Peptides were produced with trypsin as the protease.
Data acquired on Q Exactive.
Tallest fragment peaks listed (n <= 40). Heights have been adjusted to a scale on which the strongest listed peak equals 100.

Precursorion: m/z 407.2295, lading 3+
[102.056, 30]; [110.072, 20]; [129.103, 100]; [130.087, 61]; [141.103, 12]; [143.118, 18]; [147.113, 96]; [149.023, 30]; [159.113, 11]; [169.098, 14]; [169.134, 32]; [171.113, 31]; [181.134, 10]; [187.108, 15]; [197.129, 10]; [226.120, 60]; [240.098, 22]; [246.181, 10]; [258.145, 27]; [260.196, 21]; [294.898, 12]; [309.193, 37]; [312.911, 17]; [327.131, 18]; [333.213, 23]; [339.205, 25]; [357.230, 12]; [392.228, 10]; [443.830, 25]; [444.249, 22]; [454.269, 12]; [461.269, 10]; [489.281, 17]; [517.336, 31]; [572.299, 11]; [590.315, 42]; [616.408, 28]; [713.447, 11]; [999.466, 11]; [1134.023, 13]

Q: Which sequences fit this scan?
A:
  KYPAGLEQSVK (near certain)

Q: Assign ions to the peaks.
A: imm E = 102.06, y1-H2O = 129.10, y1-NH3 = 130.09, y1 = 147.11, int. PAG = 226.12, y2 = 246.18, y3 = 333.21, int. PAGL = 339.21, y4-NH3 = 444.25, y4 = 461.27, y5-H2O = 572.30, y5 = 590.32

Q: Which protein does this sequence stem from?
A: Pyruvate, phosphate dikinase (HMPREF9195_01459, A0AA87NQM2, Treponema medium), residues 62 to 72.

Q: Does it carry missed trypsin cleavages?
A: Cleavage did not occur after K1; the total is 1.

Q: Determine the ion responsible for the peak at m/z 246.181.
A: The m/z 246.181 peak is y2, meaning the last 2 residues (VK), charge 1+.

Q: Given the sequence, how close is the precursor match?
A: We calculate m/z 407.2276, so the error is +4.8 ppm.